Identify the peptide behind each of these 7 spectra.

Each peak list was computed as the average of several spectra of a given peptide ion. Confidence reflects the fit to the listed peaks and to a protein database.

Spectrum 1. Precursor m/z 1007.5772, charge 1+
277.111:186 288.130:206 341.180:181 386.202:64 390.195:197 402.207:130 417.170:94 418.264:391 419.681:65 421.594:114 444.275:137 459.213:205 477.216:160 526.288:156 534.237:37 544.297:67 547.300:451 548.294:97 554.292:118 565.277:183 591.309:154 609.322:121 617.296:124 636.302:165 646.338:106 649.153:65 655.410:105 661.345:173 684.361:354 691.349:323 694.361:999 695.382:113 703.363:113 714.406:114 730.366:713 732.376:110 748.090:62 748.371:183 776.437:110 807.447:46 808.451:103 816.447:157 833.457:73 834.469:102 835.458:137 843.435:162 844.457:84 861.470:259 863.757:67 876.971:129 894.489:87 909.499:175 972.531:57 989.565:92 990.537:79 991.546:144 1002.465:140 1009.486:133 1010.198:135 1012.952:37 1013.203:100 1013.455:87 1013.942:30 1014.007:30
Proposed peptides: {"LSIFETGIK": "99%"}
Matched intensity: 41%
Explained peaks: 418.264: y4, 547.300: y5, 694.361: y6, 807.447: y7, 894.489: y8, 691.349: b6, 748.371: b7, 861.470: b8, 730.366: b7-H2O, 843.435: b8-H2O, 833.457: a8, 989.565: precursor-H2O, 990.537: precursor-NH3, 390.195: int IFE, 548.294: y5 13C

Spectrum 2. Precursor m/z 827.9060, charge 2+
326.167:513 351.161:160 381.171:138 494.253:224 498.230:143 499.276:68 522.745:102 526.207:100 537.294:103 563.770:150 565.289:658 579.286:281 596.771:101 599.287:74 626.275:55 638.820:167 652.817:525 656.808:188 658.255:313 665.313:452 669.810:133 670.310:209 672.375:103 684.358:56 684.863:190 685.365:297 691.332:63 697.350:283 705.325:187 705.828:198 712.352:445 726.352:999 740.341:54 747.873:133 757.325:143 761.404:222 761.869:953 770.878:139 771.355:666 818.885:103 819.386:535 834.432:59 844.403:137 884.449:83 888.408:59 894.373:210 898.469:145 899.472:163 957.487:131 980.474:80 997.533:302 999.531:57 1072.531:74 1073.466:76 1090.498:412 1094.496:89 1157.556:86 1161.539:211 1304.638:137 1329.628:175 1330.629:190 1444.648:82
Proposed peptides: {"LPDPAAPVHVC(+57.02)FFAN": "99%"}
Matched intensity: 72%
Explained peaks: 351.161: y3, 498.230: y4, 658.255: y5, 757.325: y6, 894.373: y7, 1090.498: y9, 1161.539: y10, 1329.628: y12, 665.313: y12²⁺, 1444.648: y13, 771.355: y14²⁺, 326.167: b3, 494.253: b5, 565.289: b6, 761.404: b8, 898.469: b9, 997.533: b10, 499.276: b10²⁺, 1157.556: b11, 579.286: b11²⁺, 1304.638: b12, 652.817: b12²⁺, 726.352: b13²⁺, 761.869: b14²⁺, 1073.466: y9-NH3, 656.808: y12-NH3²⁺, 537.294: a6, 818.885: precursor-H2O²⁺, 819.386: precursor-NH3²⁺, 381.171: int PDPA, 526.207: int C(+57.02)FFA, 740.341: int PVHVC(+57.02)F, 899.472: b9 13C, 1330.629: y12 13C

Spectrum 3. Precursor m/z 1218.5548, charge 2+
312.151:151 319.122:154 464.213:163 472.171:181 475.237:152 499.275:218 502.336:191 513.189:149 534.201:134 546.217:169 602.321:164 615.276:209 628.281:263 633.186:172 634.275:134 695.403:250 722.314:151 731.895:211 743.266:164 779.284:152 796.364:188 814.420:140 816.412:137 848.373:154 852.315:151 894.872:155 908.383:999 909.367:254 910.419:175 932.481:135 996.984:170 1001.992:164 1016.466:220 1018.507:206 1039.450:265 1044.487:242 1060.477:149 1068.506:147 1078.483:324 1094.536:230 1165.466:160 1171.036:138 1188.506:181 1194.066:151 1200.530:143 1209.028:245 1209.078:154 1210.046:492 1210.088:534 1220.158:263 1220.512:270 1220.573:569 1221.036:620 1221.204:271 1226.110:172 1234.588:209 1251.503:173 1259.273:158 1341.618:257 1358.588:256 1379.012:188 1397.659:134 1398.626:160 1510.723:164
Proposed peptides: {"MWSESGTFIGYVAVSTDEETAR": "90%"}
Matched intensity: 23%
Explained peaks: 908.383: y8, 1078.483: y10, 1397.659: y13, 1510.723: y14, 1016.466: y19²⁺, 534.201: b4, 779.284: b7, 1039.450: b9, 1358.588: b12, 1060.477: y10-H2O, 1210.046: precursor-NH3²⁺

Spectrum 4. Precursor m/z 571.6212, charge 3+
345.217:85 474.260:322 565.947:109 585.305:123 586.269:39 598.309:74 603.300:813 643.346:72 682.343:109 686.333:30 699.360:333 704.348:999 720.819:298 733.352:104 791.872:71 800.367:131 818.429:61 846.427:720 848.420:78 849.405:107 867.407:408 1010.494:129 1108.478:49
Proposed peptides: {"LGSKPDTFYTEEAVR": "99%"}
Matched intensity: 78%
Explained peaks: 345.217: y3, 474.260: y4, 603.300: y5, 704.348: y6, 867.407: y7, 800.367: y14²⁺, 598.309: b6, 699.360: b7, 846.427: b8, 586.269: y5-NH3, 686.333: y6-H2O, 849.405: y7-H2O, 818.429: a8

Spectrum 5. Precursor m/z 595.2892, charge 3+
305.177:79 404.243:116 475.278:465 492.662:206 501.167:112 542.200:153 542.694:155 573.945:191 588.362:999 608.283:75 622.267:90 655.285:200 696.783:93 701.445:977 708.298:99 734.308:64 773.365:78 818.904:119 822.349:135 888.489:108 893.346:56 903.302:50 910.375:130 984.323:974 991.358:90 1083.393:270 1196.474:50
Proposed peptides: {"M(+15.99)DEHPGGDEVLLAVTGK": "90%"}
Matched intensity: 81%
Explained peaks: 305.177: y3, 404.243: y4, 475.278: y5, 588.362: y6, 701.445: y7, 818.904: y16²⁺, 984.323: b9, 492.662: b9²⁺, 1083.393: b10, 542.200: b10²⁺, 1196.474: b11, 655.285: b12²⁺, 573.945: precursor-CH4SO³⁺, 542.694: b10²⁺ 13C

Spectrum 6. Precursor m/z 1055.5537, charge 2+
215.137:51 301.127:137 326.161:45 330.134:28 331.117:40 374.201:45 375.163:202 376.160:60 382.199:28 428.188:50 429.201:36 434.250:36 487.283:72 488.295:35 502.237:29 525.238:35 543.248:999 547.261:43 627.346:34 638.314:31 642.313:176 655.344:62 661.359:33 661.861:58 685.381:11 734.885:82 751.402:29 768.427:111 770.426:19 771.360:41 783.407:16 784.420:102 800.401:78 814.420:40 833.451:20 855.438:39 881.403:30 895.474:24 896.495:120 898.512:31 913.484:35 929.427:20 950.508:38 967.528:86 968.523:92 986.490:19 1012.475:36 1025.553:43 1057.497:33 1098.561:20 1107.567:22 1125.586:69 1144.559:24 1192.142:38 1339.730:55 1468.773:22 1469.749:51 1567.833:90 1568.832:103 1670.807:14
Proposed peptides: {"LIGWGQIQAGTTLEVPAC(+57.02)PV": "99%"}
Matched intensity: 67%
Explained peaks: 215.137: y2, 375.163: y3, 543.248: y5, 642.313: y6, 771.360: y7, 655.344: b6, 768.427: b7, 896.495: b8, 967.528: b9, 1125.586: b11, 1339.730: b13, 1468.773: b14, 1567.833: b15, 428.188: y4-H2O, 638.314: b6-NH3, 751.402: b7-NH3, 950.508: b9-NH3, 1107.567: b11-H2O, 627.346: a6, 301.127: int GWG, 326.161: int EVP, 376.160: y3 13C, 968.523: b9 13C, 1568.832: b15 13C

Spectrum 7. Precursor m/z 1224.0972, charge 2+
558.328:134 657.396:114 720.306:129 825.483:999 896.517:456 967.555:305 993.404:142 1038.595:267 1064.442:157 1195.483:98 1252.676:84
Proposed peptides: {"NIYAEEGSEAMDVAAAPAVQALAR": "90%"}
Matched intensity: 100%
Explained peaks: 558.328: y5, 657.396: y6, 825.483: y8, 896.517: y9, 967.555: y10, 1038.595: y11, 1252.676: y13, 720.306: b6, 993.404: b9, 1064.442: b10, 1195.483: b11

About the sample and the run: Species: Zea mays. For these spectra the fragmentation method was CID.